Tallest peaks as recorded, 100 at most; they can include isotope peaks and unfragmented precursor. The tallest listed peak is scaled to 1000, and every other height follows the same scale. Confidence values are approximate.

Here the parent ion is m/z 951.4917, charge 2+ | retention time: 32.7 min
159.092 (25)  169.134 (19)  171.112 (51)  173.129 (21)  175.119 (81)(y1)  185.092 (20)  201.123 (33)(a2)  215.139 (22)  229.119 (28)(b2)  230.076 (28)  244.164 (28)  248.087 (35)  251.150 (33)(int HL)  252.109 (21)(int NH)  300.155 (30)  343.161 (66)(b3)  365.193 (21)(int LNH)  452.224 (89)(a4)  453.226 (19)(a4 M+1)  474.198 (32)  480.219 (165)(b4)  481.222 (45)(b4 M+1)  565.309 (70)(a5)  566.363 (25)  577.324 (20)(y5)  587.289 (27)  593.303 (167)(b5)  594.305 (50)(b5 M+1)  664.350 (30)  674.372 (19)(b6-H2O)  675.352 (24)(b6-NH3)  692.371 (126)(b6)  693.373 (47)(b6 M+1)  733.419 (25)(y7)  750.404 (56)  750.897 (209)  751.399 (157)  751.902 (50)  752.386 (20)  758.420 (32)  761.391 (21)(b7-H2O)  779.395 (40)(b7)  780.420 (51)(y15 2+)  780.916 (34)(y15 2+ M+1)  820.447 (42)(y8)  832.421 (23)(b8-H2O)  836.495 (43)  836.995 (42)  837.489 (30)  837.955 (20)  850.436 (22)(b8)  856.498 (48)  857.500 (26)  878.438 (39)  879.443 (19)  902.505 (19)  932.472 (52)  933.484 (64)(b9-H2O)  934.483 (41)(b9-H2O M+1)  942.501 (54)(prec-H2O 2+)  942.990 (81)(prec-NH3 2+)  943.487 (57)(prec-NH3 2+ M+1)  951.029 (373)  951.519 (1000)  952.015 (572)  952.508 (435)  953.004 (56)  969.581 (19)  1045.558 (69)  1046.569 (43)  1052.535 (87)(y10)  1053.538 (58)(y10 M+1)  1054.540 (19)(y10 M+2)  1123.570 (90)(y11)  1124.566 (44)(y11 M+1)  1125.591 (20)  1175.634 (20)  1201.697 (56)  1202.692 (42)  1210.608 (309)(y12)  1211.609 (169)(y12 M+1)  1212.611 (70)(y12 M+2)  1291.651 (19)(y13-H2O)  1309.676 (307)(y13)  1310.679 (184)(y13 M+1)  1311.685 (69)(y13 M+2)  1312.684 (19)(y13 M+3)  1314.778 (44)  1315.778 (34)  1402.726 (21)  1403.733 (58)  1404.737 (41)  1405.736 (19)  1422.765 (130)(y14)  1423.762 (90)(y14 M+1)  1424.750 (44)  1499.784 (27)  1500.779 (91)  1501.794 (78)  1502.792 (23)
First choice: DLNHLVSATMSGVTTSLR
How sure: 99%
Formula: C79H136N24O28S
Precursor error: +0.6 ppm
Bond coverage: 11 of 17
Measured neutral mass: 1900.969 Da
Cleavage: one end was not made by the enzyme
Order not fixed by the main ion series: D1-L2, T9-M10, G12-V13, T14-L17

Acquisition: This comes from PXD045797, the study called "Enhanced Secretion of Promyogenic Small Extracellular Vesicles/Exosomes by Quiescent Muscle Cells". Taxonomy: Mus musculus. Exosome pellets from ultracentrifugation, lysed, 50 µg run on SDS-PAGE, lanes cut into 10 slices, reduced, alkylated, in-gel trypsin digest, C18 tip desalting; nanoLC on PepMap C18 25 cm column, 60 min gradient, Orbitrap Exploris 240. Sample details: strain: C2C12A2 myoblast subclone; material: small extracellular vesicles (exosomes) from culture supernatant; extract: ultracentrifugation exosome pellet, SDS-PAGE in-gel trypsin digest. enzyme=trypsin. MS instrument: Orbitrap Exploris 240 | fragmentation: HCD.